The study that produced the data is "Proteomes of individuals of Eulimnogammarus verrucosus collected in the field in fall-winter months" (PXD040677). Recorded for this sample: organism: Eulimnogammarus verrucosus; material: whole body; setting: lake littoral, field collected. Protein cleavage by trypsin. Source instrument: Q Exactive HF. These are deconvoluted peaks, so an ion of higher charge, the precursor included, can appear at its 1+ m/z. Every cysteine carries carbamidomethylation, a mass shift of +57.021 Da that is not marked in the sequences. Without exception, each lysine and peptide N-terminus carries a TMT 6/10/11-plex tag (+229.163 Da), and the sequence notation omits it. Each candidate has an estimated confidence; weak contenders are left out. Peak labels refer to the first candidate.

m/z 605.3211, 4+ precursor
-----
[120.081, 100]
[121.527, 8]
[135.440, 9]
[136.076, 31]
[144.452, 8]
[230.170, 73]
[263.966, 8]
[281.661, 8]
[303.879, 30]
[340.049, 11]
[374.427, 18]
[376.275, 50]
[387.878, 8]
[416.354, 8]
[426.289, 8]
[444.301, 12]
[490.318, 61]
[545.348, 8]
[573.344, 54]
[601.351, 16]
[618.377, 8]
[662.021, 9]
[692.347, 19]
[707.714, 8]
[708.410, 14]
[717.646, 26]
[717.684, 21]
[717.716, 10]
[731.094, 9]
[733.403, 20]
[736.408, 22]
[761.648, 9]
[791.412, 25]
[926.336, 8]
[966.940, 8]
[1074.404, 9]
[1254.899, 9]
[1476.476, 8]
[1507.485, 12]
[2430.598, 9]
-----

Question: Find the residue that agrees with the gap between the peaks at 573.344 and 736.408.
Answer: The step is 163.064; tyrosine (Y) has residue mass 163.063 and matches it.

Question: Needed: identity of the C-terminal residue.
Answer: K, lysine.

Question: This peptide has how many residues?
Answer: Residue count: 16.

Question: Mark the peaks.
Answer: 376.275 y1; 490.318 y2; 618.377 y3; 733.403 y4; 791.412 y11++; 444.301 b2; 573.344 b3; 736.408 b4; 601.351 y3-NH3; 426.289 b2-H2O; 545.348 a3; 708.410 a4; 120.081 imm. F; 136.076 imm. Y; 230.170 cleaved tag

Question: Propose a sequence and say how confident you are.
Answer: LTEYTETMLQVFDQNK (confident, 99%)

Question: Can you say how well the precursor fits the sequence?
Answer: The calculated m/z is 605.3211, so the error is 0.0 ppm.